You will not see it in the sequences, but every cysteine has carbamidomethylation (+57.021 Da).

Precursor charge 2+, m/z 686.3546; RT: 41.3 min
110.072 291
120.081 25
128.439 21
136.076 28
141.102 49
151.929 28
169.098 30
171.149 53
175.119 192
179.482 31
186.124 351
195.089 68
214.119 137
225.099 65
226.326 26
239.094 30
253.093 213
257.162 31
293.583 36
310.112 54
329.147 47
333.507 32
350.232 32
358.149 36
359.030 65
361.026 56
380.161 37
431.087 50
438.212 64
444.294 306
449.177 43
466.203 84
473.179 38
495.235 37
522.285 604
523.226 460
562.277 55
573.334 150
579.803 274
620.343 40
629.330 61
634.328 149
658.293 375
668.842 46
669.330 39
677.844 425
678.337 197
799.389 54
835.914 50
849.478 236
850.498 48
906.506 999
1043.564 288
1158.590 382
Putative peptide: NVDHGYLEGLVR, very high, 99%
Mods: none
Error: +0.3 ppm
Backbone bonds with an ion: 8 of 11
Taxon: Homo sapiens
Observed mass: 1370.695 Da
Residues whose order the peaks leave open: Y6-L7, G9-V11
Peaks accounted for:
110.072: H immonium
136.076: Y immonium
175.119: y1
186.124: a2
195.089: HG internal
214.119: b2
225.099: DH-CO internal
253.093: DH internal
257.162: y2-NH3
310.112: DHG internal
329.147: b3
358.149: HGY internal
438.212: a4
444.294: y4
449.177: b4-NH3
466.203: b4
473.179: DHGY internal
495.235: a5
522.285: y9++
523.226: b5
573.334: y5
579.803: y10++
629.330: y11++
677.844: parent-NH3++
799.389: b7
849.478: y7
906.506: y8
1043.564: y9
1158.590: y10

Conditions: The sample originates from Homo sapiens. Fragmentation = HCD.